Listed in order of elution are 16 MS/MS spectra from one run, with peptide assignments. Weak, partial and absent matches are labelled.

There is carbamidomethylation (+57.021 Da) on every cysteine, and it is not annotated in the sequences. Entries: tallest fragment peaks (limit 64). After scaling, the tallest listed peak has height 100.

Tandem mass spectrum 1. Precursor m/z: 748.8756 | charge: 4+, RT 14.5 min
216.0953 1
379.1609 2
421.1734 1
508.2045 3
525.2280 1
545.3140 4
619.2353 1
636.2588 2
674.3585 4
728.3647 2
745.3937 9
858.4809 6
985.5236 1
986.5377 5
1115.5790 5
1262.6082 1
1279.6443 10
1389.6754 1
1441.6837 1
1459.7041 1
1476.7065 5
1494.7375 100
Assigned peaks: 728.36 y_5, 985.52 y_17++
Ranked matches:
#1 DVSEVTIDYQLQLLGSM[+15.9949]NIAGFYDRK with an M+1 precursor - 0.40

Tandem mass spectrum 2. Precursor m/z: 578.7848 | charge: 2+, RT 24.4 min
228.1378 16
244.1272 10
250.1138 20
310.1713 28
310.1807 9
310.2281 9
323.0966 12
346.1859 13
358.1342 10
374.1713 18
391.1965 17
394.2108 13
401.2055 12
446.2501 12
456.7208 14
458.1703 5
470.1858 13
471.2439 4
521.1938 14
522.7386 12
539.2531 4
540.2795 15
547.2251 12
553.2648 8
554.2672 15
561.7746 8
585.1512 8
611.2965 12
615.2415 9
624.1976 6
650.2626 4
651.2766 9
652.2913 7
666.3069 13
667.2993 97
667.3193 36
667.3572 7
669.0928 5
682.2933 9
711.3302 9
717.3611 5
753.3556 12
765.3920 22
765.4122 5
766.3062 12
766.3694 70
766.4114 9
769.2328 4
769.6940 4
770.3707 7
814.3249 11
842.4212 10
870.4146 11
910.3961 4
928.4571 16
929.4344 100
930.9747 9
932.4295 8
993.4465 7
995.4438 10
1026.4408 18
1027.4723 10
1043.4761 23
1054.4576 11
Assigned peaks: 310.18 y_2 +YK, 553.26 y_4 +QN[+0.9840], 667.30 y_5 +N, 766.37 y_6 +V, 929.43 y_7 +Y, 1043.48 y_8 +N, 228.14 b_2 +LN, 391.20 b_3 +Y, 1026.44 y_8-NH3, 374.17 b_3-NH3, 993.45 b_8-NH3, 358.13 internal NQN[+0.9840], 521.19 internal NQN[+0.9840]Y
Ranked matches:
#1 LNYVNQN[+0.9840]YK - 0.60
#2 LNYVNQ[+0.9840]NYK - 0.30
#3 LNYVN[+0.9840]QNYK - 0.05

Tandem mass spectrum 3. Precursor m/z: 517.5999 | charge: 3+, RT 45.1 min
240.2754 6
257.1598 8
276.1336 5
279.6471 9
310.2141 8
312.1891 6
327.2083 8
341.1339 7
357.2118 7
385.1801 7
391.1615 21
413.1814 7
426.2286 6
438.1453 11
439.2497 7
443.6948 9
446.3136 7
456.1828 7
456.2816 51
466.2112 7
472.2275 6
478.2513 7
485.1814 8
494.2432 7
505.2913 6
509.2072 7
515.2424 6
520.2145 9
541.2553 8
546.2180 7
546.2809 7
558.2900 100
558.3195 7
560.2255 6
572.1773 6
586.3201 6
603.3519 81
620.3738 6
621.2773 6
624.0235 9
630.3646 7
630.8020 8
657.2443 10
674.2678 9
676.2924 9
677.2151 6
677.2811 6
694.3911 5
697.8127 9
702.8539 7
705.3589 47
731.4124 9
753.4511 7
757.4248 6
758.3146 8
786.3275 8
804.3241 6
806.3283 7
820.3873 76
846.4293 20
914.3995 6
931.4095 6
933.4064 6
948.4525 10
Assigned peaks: 558.29 y_5, 279.65 y_5++, 705.36 y_6 +F, 820.39 y_7 +D, 948.45 y_8 +Q, 456.28 b_4, 603.35 b_5 +F, 731.41 b_6 +Q, 846.43 b_7 +D, 702.85 b_12++, 257.16 y_2-H2O, 541.26 y_5-NH3, 931.41 y_8-NH3, 466.21 y_8-NH3++, 310.21 b_3-NH3, 439.25 b_4-NH3, 586.32 b_5-NH3, 276.13 internal FQ, 391.16 internal FQD
Ranked matches:
#1 KVVEFQDFAT[-18.0106]EQK - 0.60
#2 KVVEFQDFATE[-18.0106]QK - 0.25

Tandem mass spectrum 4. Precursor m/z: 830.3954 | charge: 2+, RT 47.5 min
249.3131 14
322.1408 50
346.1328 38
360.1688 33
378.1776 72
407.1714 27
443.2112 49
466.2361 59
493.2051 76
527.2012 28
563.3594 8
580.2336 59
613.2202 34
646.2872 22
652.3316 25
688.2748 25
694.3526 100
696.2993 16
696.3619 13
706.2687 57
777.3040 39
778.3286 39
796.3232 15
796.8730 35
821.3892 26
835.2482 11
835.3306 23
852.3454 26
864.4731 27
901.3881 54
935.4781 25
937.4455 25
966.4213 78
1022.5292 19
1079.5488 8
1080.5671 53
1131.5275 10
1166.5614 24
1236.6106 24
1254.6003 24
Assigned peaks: no assignments
Ranked matches: unassigned

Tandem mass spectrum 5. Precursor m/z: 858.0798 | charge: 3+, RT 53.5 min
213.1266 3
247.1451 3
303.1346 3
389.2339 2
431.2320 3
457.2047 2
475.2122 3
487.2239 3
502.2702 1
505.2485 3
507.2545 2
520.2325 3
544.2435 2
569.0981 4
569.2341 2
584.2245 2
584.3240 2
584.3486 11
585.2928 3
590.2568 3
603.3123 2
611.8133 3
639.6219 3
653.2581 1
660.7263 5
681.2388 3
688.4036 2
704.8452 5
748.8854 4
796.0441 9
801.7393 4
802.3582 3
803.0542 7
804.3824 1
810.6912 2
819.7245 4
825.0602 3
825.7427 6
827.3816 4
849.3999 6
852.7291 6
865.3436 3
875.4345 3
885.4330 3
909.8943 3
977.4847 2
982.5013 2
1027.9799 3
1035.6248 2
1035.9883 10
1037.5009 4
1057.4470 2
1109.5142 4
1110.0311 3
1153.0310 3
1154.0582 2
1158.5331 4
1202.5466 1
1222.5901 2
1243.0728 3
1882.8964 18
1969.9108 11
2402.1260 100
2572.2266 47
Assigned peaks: 584.35 y_5, 611.81 y_11++, 704.85 y_13++ +AD, 849.40 y_16++ +TST, 1882.90 y_18 +NA, 1969.91 y_19 +S, 1035.99 y_20++ +T, 1109.51 y_21++ +F, 1153.03 y_22++ +S, 2402.13 y_23 +P, 825.06 y_24+++ +A, 502.27 b_5, 603.31 b_6 +T, 804.38 b_8 +SN, 875.43 b_9 +A, 585.29 b_6-H2O, 2572.23 prec
Ranked matches:
#1 VAPSFTSNATSTADATDHVDPAQLR - 0.90
Modifications: none; Calculated monoisotopic mass: 2571.2201 Da; Precursor error: -1.0 ppm; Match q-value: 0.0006; Specificity: one end was not made by the enzyme; Residues the ladder does not order: T10-T12, A13-D14, A15-D20, P21-R25

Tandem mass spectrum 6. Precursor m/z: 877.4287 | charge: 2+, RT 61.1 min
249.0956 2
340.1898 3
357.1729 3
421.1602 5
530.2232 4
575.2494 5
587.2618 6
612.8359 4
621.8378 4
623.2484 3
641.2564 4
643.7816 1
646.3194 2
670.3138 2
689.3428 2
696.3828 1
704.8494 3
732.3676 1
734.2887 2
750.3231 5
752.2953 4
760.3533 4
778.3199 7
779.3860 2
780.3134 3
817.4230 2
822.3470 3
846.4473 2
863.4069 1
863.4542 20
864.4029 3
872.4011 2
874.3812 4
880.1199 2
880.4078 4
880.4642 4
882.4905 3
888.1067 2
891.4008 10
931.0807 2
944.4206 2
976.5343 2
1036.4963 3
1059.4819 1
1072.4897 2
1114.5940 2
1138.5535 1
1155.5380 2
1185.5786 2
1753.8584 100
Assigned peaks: 863.45 y_8, 976.53 y_9 +I, 641.26 b_5, 778.32 b_6 +H, 891.40 b_7 +I, 1059.48 b_9 +PA, 846.45 y_8-NH3, 623.25 b_5-H2O, 874.38 b_7-NH3, 760.35 b_13-NH3++, 750.32 a_6, 863.41 a_7, 1753.86 prec, 646.32 internal PASYLN
Ranked matches:
#1 SDFYQHIPASYLNAK - 0.65

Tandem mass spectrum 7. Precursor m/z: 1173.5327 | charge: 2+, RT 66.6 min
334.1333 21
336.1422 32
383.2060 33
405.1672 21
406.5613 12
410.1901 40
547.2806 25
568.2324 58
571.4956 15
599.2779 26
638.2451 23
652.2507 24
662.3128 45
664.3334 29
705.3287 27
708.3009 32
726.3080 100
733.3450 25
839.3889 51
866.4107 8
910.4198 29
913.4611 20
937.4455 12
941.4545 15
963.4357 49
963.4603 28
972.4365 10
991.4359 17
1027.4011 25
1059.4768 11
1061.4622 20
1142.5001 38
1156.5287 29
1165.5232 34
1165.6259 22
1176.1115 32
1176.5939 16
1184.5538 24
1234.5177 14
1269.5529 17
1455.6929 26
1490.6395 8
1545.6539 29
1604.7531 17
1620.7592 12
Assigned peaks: 334.13 y_3 +SNN, 405.17 y_4 +A, 568.23 y_5 +Y, 726.31 y_7 +GT, 839.39 y_8 +L, 910.42 y_9 +A, 1269.55 y_13, 1455.69 y_15 +VS, 547.28 b_5, 662.31 b_6 +D, 1620.76 b_16, 652.25 y_6-NH3, 708.30 y_7-H2O, 963.46 y_10-H2O, 1165.52 y_12-NH3, 972.44 b_9-H2O, 1059.48 b_10-H2O, 1234.52 b_12-NH3, 1490.64 b_15-NH3
Ranked matches:
#1 TNIFADDNVSSSNAALGTYASNN - 0.90
Modifications: none; Calculated monoisotopic mass: 2345.0408 Da; Precursor error: +4.3 ppm; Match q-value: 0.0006; Specificity: one end was not made by the enzyme; Residues the ladder does not order: T1-A5, D7-N8, V9-S10, S11-A14, G17-T18, S21-N23

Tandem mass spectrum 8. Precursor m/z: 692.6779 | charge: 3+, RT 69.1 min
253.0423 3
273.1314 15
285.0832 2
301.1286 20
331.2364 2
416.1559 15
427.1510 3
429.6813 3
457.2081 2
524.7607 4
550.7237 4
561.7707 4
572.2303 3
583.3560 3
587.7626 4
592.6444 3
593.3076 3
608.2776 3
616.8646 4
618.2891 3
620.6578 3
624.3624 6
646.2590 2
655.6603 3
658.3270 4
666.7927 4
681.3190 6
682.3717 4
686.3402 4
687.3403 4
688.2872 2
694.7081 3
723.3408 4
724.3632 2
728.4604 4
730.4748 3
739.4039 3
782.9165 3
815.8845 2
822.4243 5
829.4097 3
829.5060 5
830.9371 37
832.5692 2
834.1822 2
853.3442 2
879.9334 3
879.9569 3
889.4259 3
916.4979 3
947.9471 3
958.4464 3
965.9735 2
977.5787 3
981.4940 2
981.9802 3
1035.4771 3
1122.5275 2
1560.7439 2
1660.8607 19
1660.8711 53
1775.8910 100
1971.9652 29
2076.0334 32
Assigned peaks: 331.24 y_3 +LAK, 728.46 y_7, 829.51 y_8 +T, 624.36 y_11++ +RDF, 1660.86 y_15, 830.94 y_15++, 1775.89 y_16 +D, 981.49 y_17++ +W, 301.13 b_2 +NW, 416.16 b_3 +D, 550.72 b_9++, 822.42 y_15-NH3++, 879.93 y_16-NH3++, 273.13 a_2
Ranked matches:
#1 NWDPSNDRDFTGLQVLAK - 0.90
Modifications: none; Calculated monoisotopic mass: 2075.0072 Da; Precursor error: +2.2 ppm; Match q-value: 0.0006; Specificity: one end was not made by the enzyme; Residues the ladder does not order: P4-D7, R8-D9, G12-V15, L16-K18

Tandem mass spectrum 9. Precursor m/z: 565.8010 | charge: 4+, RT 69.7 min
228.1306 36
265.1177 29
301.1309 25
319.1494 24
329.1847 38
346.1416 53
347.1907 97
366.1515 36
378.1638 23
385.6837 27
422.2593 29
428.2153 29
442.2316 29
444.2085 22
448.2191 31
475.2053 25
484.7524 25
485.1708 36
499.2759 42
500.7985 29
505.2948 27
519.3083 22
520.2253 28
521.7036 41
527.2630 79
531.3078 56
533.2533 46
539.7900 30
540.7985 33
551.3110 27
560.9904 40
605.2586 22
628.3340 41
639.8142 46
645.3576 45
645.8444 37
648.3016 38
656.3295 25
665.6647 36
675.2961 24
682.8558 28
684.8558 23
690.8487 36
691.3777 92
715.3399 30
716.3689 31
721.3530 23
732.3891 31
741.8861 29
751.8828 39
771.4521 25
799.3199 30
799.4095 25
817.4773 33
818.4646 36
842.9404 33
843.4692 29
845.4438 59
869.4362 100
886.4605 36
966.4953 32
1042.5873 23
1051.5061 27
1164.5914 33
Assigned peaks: 347.19 y_3 +EAK, 645.36 y_6 +NAI, 732.39 y_7 +S, 1051.51 y_10 +GDF, 1164.59 y_11 +I, 716.37 y_20+++, 442.23 b_4, 329.18 y_3-H2O, 628.33 y_6-NH3, 539.79 b_10-H2O++, 682.86 b_13-NH3++, 799.41 b_15-H2O++, 428.22 internal NAIE
Ranked matches:
#1 LVNN[+0.9840]HPGLHLIGDFSNAIEAK - 0.40
#2 LVN[+0.9840]NHPGLHLIGDFSNAIEAK - 0.35
#3 LVNNHPGLHLIGDFSNAIEAK with an M+1 precursor - 0.10

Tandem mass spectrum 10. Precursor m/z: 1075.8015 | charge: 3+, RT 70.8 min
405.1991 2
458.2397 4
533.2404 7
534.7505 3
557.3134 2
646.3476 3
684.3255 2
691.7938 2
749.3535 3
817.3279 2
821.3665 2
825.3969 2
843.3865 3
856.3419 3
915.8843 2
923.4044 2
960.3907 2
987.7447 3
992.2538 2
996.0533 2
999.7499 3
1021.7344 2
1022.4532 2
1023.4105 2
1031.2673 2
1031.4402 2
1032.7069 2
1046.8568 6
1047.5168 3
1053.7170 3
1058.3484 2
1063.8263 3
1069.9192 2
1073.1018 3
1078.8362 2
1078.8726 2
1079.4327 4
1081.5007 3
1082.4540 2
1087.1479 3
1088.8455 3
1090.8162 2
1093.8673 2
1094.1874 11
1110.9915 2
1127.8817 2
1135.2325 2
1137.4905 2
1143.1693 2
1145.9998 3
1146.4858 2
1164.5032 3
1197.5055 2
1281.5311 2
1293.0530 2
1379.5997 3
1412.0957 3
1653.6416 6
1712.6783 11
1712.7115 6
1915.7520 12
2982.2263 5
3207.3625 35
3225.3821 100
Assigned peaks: 533.24 y_4, 1164.50 y_10, 856.34 y_15++, 1915.75 y_17 +GF, 1079.43 y_19++ +LE, 458.24 b_4, 557.31 b_5 +V, 534.75 b_9++, 684.33 b_12++ +LEG, 843.39 b_15++ +FGN, 923.40 b_16++ +C, 1031.44 b_18++ +TN[+0.9840], 1146.00 b_21++ +TGA, 2982.23 b_26, 1146.49 y_10-H2O, 749.35 b_13-NH3++, 1022.45 b_18-H2O++, 1137.49 b_21-NH3++, 1281.53 b_23-H2O++, 3225.38 prec
Ranked matches:
#1 VLNMVHQMDLEGFGNCTN[+0.9840]TGACEIECPK - 0.55
#2 VLNMVHQMDLEGFGN[+0.9840]CTNTGACEIECPK - 0.25
#3 VLNMVHQMDLEGFGNCTNTGACEIECPK with an M+1 precursor - 0.10

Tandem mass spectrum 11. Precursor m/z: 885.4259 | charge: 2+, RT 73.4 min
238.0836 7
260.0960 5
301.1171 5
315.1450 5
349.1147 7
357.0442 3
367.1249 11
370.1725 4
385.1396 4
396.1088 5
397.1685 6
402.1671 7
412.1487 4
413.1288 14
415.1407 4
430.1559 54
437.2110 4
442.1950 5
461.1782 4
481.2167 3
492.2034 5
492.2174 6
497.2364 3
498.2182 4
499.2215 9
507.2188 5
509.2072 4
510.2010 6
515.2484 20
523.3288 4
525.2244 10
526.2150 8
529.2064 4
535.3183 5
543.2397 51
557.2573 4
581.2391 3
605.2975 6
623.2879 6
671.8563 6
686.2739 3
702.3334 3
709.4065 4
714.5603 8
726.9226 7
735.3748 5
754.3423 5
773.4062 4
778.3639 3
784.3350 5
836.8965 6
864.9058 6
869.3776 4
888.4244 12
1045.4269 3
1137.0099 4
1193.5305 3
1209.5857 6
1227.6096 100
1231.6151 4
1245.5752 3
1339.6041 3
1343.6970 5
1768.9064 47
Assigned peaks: 1227.61 y_10, 735.37 y_12++ +EL, 301.12 b_3 +NGE, 430.16 b_4 +E, 543.24 b_5 +L, 784.34 b_8 +PSG, 557.26 y_9-NH3++, 1209.59 y_10-H2O, 605.30 y_10-H2O++, 412.15 b_4-H2O, 413.13 b_4-NH3, 525.22 b_5-H2O, 526.22 b_5-NH3, 1045.43 b_10-NH3, 515.25 a_5
Ranked matches:
#1 NGEELPSGDYWYVLK - 0.30

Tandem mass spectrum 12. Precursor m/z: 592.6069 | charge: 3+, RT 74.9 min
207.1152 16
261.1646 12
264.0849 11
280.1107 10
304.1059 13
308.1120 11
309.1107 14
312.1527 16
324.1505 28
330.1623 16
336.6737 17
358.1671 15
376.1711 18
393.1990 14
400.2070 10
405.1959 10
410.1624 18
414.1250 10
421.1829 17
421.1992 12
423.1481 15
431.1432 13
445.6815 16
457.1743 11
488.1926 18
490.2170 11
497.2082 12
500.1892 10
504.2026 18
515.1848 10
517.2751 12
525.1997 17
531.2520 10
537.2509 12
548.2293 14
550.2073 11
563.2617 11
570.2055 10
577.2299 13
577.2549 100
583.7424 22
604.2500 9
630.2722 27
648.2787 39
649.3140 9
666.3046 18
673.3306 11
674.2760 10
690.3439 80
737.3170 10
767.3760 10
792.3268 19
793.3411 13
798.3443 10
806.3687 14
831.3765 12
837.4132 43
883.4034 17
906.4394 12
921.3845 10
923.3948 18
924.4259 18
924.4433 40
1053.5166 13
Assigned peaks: 490.22 y_4, 577.25 y_5 +S, 690.34 y_6 +I, 837.41 y_7 +F, 924.44 y_8 +S, 308.11 b_2 +CF, 421.18 b_3 +I, 666.30 b_6 +GST, 358.17 y_3-NH3, 336.67 y_6-H2O++, 906.44 y_8-H2O, 648.28 b_6-H2O, 921.38 b_8-H2O, 280.11 a_2, 393.20 a_3
Ranked matches:
#1 CFIGSTWSFISN[+0.9840]NNK - 0.45
#2 CFIGSTWSFISNNN[+0.9840]K - 0.30
#3 CFIGSTWSFISNN[+0.9840]NK - 0.20

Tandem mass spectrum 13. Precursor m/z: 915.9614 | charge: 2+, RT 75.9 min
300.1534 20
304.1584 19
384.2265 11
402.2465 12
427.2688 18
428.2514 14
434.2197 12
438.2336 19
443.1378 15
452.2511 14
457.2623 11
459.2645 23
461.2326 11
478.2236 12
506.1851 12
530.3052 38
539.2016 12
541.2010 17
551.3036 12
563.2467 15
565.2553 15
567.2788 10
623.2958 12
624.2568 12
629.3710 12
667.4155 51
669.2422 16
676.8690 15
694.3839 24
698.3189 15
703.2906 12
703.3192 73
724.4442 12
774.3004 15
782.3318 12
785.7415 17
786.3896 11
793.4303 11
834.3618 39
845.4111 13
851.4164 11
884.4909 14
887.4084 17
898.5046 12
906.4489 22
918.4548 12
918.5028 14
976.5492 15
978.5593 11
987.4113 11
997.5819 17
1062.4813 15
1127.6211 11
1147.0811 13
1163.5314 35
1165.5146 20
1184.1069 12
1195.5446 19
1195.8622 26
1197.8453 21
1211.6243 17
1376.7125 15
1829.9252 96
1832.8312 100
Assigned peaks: 304.16 y_2 +ER, 703.32 y_6, 834.36 y_7 +M, 1062.48 y_9 +EV, 1163.53 y_10 +T, 667.42 b_7, 1127.62 b_11, 623.30 y_11-NH3++, 438.23 b_5-NH3, 978.56 b_10-H2O, 906.45 prec-H2O++, 1829.93 prec, 384.23 internal NIGV
Ranked matches:
#1 ANIGVLVTEVMPNGMER with an M+1 precursor - 0.65

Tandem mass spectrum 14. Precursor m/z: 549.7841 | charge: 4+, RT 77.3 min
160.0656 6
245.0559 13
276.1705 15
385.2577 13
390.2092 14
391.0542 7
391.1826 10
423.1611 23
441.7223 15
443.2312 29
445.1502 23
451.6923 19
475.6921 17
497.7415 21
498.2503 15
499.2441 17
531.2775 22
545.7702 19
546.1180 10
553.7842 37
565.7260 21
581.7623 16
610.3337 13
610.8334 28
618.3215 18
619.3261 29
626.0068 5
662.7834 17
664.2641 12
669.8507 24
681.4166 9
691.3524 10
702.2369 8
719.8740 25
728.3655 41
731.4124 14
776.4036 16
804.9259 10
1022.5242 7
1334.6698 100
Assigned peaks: 276.17 y_2 +TR, 390.21 y_3 +N, 618.32 y_5 +ID, 731.41 y_6 +L, 728.37 b_6, 553.78 b_9++ +HQI, 610.33 b_10++ +L, 1334.67 b_11 +D
Ranked matches:
#1 RLDEVDHQILDMLIDNTR - 0.90
Modifications: none; Calculated monoisotopic mass: 2195.1005 Da; Precursor error: +3.1 ppm; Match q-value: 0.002; Specificity: one end was not made by the enzyme; Residues the ladder does not order: R1-D6, H7-I9, I14-D15, T17-R18

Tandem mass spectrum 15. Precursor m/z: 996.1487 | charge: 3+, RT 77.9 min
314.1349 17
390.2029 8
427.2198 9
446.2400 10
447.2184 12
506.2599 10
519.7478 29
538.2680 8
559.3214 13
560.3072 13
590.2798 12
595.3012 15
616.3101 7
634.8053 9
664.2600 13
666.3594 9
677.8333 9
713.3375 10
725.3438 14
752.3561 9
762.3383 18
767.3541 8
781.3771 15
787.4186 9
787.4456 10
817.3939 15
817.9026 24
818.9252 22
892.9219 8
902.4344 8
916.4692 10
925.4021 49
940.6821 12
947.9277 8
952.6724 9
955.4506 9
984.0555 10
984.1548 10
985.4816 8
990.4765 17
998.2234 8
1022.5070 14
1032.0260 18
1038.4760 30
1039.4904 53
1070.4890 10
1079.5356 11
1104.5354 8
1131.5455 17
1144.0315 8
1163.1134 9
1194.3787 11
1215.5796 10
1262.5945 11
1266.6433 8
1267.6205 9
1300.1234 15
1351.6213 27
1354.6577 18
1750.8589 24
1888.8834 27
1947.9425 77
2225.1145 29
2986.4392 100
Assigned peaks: 390.20 y_4, 447.22 y_5 +G, 560.31 y_6 +L, 787.42 y_8 +NI, 916.47 y_9 +E, 1079.54 y_10 +Y, 1267.62 y_12 +TS, 1354.66 y_13 +S, 677.83 y_13++, 713.34 y_14++ +A, 1750.86 y_17 +DPL, 2225.11 y_21, 762.34 b_6, 925.40 b_7 +Y, 1038.48 b_8 +L, 519.75 b_8++, 1351.62 b_11 +PTD, 781.38 b_13++ +PL, 1022.51 y_20-H2O++, 1104.54 y_21-NH3++, 902.43 b_16-NH3++, 990.48 prec-NH3+++, 2986.44 prec, 314.13 internal PTD, 427.22 internal LPTD
Ranked matches:
#1 REDDFVYLPTDPLASTSYENILGGN[+0.9840]AK - 0.80
#2 REDDFVYLPTDPLASTSYEN[+0.9840]ILGGNAK - 0.15

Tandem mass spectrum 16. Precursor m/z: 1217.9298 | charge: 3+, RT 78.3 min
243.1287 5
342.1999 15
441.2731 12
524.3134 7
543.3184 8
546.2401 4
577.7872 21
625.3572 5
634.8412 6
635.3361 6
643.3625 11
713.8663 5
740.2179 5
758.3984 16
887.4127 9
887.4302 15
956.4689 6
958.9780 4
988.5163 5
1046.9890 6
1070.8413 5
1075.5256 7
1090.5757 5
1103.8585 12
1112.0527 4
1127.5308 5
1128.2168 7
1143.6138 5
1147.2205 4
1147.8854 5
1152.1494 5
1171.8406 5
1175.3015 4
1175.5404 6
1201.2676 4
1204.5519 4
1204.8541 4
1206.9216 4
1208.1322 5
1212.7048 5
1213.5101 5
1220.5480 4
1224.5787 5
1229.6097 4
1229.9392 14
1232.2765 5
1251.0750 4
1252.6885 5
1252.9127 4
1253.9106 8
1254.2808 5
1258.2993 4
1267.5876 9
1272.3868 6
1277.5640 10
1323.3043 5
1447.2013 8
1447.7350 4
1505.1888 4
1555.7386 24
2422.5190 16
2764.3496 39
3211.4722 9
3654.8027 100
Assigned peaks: 956.47 y_9, 577.79 y_11++ +PT, 2764.35 y_26, 1447.20 y_27++ +E, 1103.86 y_31+++, 342.20 b_3 +VLE, 441.27 b_4 +V, 643.36 b_6 +TT, 758.40 b_7 +D, 887.43 b_8 +E, 524.31 b_5-H2O, 625.36 b_6-H2O
Ranked matches:
#1 VLEVTTDEPGIQFYSGNFLDGTLPTPNGGTFAHR with an M+1 precursor - 0.50

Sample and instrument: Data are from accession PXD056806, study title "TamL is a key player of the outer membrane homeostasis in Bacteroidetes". Biological source: Flavobacterium johnsoniae. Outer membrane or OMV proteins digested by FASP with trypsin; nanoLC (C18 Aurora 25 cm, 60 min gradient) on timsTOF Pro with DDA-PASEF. Sample details: medium: CYE medium. Digestion protease: trypsin. The spectra were recorded on timsTOF Pro.